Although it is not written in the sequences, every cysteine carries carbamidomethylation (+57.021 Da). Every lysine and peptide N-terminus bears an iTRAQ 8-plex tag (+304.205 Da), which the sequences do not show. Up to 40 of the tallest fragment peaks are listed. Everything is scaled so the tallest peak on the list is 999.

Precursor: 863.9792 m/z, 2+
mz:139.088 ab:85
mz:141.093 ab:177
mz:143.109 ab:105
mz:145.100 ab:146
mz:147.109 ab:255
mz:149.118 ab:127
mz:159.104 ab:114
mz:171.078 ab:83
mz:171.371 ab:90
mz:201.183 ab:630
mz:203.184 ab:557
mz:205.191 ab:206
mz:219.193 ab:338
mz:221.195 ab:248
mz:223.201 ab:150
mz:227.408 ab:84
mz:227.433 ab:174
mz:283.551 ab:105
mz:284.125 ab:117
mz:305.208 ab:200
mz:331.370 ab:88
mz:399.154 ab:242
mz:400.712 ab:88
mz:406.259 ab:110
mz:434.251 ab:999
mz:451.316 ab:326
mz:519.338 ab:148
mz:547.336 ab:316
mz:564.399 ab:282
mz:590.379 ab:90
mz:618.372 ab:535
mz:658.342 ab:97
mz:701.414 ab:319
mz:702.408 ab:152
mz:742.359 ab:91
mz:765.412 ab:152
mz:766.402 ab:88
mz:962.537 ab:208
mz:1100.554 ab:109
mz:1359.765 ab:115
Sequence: ELAM[+15.9949]PGEDLK
Probability correct: 99%
Elemental formula: C61[13C]14H127N17[15N]2O24S; Calculated mass: 1725.9432 Da; Mass error: +0.3 ppm; Backbone bonds with an ion: 6 of 9; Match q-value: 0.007; Order taken from the database: P5-D8
Matched peaks: 451.316 y1, 564.399 y2, 962.537 y6, 434.251 b1, 547.336 b2, 618.372 b3, 765.412 b4, 701.414 b4-CH4SO, 406.259 a1, 519.338 a2, 590.379 a3, 305.208 intact tag

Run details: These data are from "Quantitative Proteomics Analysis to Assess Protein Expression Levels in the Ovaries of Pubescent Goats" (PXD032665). Sample from Capra hircus. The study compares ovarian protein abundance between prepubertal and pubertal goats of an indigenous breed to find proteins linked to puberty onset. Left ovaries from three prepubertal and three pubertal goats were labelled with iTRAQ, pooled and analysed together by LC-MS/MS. Recorded for this sample: strain: Anhui white goat; material: ovary; itraq mix: prepubertal and pubertal ovaries. Digestion enzyme: trypsin. Acquisition instrument: Q Exactive HF.